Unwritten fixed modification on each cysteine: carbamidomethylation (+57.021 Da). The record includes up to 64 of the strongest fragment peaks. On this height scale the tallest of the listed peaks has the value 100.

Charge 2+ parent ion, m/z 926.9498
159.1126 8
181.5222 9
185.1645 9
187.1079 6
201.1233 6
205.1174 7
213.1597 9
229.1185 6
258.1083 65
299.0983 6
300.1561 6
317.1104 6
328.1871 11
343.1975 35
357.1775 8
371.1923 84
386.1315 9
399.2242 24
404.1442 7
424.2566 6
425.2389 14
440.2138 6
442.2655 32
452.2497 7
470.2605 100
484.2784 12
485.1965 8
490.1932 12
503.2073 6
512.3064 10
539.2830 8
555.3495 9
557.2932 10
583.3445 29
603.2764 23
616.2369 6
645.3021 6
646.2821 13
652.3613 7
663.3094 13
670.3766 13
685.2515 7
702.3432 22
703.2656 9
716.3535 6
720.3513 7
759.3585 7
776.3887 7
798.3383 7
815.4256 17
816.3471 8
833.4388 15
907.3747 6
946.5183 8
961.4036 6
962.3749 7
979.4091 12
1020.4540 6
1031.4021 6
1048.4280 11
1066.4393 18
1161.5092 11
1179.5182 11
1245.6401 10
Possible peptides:
1. AADLVISYLNNASDNSVS, almost certain
Modifications: none | Formula: C78H125N21O31 | Precursor error: +0.0 ppm | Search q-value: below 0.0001 | Protein: Protoporphyrinogen oxidase (KIW84_035326, A0A9D4Y5T2) | Protein positions: 485-502 | Neutral mass: 1851.885 Da
Peak annotations:
185.16  internal LV-CO
187.11  y2-H2O
201.12  internal IS
205.12  y2
213.16  internal LV
229.12  internal DL
258.11  b3
299.10  internal SDN-H2O
300.16  internal ADL
317.11  internal SDN
328.19  internal DLV
343.20  a4
371.19  b4
399.22  internal ADLV
404.14  internal SDNS
442.27  a5
452.25  b5-H2O
470.26  b5
503.21  y5-H2O
555.35  a6
583.34  b6
652.36  b7-H2O
670.38  b7
815.43  b8-H2O
833.44  b8
907.37  y9
946.52  b9
1020.45  y10
1245.64  b12

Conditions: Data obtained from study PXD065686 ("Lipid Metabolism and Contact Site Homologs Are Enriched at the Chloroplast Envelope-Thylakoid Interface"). The sample was obtained from Lathyrus oleraceus. The sample: material: chloroplast membrane fraction; extract: sucrose gradient membrane fraction, in-gel tryptic digest. The proteins had been digested by trypsin. Instrument for these spectra: Orbitrap Eclipse.